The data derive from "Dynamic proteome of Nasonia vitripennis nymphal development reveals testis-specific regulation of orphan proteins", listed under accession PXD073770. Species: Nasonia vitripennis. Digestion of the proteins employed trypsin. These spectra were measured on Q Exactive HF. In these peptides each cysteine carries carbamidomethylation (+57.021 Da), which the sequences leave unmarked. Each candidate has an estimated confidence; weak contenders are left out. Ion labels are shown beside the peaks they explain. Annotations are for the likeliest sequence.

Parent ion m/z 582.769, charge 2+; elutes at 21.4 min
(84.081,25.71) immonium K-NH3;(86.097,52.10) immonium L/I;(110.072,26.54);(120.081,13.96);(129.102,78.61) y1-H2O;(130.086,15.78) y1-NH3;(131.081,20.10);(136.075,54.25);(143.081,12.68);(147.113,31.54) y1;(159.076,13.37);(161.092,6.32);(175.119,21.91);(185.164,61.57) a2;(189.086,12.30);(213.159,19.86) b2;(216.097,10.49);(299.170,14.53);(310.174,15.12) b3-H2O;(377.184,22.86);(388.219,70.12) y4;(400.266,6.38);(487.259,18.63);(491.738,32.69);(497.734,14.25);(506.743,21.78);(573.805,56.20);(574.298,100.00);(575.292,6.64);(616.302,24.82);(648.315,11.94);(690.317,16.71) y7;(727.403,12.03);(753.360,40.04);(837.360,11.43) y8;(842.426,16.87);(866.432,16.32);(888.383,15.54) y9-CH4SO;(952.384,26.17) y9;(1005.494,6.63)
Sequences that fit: {"VLDM[+15.9949]CAAPGSK": "90%"}
Mods: oxidation on M4
Calculated mass: 1163.5315 Da
Precursor neutral mass: 1163.523 Da
Residues the ladder does not order: V1-L2, C5-A7, P8-S10